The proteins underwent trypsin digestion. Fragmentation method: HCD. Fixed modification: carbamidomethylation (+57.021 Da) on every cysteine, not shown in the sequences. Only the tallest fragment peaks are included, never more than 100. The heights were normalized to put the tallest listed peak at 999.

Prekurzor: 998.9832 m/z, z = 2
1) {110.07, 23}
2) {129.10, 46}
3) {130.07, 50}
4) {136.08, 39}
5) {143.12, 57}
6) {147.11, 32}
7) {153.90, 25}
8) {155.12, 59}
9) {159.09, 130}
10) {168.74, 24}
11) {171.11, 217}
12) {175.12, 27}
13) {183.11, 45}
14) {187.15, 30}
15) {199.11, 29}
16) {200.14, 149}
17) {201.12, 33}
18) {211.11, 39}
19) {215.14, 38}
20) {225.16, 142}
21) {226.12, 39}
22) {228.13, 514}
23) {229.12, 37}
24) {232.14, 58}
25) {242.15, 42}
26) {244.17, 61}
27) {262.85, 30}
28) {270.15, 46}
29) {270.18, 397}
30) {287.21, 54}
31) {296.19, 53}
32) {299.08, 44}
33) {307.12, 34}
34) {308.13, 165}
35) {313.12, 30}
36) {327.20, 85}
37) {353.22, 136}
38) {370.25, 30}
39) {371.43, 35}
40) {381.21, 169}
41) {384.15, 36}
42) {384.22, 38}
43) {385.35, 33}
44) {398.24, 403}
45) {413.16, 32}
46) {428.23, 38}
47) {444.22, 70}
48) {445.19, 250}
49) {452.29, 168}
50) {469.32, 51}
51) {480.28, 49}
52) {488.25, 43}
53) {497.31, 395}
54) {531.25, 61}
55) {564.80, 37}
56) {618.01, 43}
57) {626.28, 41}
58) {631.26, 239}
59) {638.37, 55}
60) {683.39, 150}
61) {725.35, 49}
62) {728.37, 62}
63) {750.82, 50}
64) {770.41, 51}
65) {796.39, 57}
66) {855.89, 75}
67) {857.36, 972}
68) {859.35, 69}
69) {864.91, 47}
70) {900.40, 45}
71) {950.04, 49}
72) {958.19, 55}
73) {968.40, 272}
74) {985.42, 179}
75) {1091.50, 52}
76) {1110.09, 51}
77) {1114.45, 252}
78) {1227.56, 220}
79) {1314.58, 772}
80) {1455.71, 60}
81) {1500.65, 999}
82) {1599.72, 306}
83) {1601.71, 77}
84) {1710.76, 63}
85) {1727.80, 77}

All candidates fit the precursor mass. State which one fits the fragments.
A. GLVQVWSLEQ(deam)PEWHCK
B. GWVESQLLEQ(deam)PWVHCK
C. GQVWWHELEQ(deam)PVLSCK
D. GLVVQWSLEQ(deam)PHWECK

Best fit: A
The counts of b and y ions that match are 14 for A, 1 for B, 1 for C and 12 for D.

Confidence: confident, 99%
Peak labels: y_1 at 147.11, y_7 at 985.42, y_8 at 1114.45, y_9 at 1227.56, y_10 at 1314.58, y_11 at 1500.65, y_12 at 1599.72, y_13 at 1727.80, b_2 at 171.11, b_3 at 270.18, b_4 at 398.24, b_5 at 497.31, b_6 at 683.39, b_7 at 770.41, y_1-18 at 129.10, y_7-17 at 968.40, y_13-17 at 1710.76, y_13-17^2+ at 855.89, b_4-17 at 381.21, b_5-17 at 480.28, a_2 at 143.12, a_4 at 370.25, internal SL-18 at 183.11, internal VQ-28 at 200.14, internal SL at 201.12, internal VQ at 228.13, internal VQV at 327.20, imm. H at 110.07, imm. W at 159.09